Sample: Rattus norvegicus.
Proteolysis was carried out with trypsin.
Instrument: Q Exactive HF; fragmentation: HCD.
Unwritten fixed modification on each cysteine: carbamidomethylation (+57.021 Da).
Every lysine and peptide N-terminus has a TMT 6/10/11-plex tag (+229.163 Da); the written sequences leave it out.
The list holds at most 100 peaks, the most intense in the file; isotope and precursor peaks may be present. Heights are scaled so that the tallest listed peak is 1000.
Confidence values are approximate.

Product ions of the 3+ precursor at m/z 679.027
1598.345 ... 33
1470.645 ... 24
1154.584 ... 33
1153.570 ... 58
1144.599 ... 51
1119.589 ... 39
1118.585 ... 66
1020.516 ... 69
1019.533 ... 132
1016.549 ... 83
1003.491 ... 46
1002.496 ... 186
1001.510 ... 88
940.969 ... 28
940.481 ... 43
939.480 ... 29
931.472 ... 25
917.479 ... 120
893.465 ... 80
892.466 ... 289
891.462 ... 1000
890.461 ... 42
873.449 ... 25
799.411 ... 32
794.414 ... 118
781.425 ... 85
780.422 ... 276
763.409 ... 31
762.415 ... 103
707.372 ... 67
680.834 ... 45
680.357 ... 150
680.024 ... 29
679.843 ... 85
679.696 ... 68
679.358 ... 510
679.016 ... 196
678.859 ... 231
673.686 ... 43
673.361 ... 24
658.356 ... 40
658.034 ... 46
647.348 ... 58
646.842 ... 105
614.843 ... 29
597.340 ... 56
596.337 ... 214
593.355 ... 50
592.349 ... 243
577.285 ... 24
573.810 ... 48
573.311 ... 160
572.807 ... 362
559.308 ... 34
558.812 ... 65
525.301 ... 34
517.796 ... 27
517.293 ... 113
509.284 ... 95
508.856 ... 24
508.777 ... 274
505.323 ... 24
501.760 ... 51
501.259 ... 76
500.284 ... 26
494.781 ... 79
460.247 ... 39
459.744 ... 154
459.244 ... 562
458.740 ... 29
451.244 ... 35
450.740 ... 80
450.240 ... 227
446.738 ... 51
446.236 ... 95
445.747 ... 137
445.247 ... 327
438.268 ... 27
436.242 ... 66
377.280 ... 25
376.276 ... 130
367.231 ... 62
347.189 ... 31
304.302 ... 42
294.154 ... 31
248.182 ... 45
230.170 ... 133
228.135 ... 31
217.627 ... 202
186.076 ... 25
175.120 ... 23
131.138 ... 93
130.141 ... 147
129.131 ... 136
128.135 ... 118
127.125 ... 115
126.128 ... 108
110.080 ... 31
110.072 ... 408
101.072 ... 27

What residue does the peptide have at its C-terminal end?
Lysine, symbol K.

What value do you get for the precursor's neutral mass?
From (m/z − 1.00728) × 3 we get 2034.059 Da.

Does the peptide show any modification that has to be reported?
No reportable modification.

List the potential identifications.
HASAPSHVQPSDSEK (confident)

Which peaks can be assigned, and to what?
376.28,y1
505.32,y2
592.35,y3
707.37,y4
794.41,y5
891.46,y6
446.24,y6(2+)
1019.53,y7
1118.59,y8
799.41,y13(2+)
367.23,b1
438.27,b2
525.30,b3
596.34,b4
780.42,b6
917.48,b7
459.24,b7(2+)
1016.55,b8
508.78,b8(2+)
1144.60,b9
572.81,b9(2+)
873.45,y6-18
1001.51,y7-18
1002.50,y7-17
501.26,y7-18(2+)
762.42,b6-18
450.24,b7-18(2+)
673.36,prec-17(3+)
228.14,internal-VQ
101.07,imm Q
110.07,imm H
230.17,whole tag
126.13,reporter
127.13,reporter
128.14,reporter
129.13,reporter
130.14,reporter
131.14,reporter
377.28,y1 M+1
446.74,y6(2+) M+1
450.74,b7-18(2+) M+1
451.24,b7-18(2+) M+2
459.74,b7(2+) M+1
460.25,b7(2+) M+2
501.76,y7-18(2+) M+1
573.31,b9(2+) M+1
573.81,b9(2+) M+2
593.36,y3 M+1
597.34,b4 M+1
781.43,b6 M+1
892.47,y6 M+1
893.47,y6 M+2
1003.49,y7-17 M+1
1119.59,y8 M+1

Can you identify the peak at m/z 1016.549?
For m/z 1016.549, the assignment is b8: the first 8 residues (HASAPSHV), charge 1+.

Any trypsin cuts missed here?
Missed cleavages: none.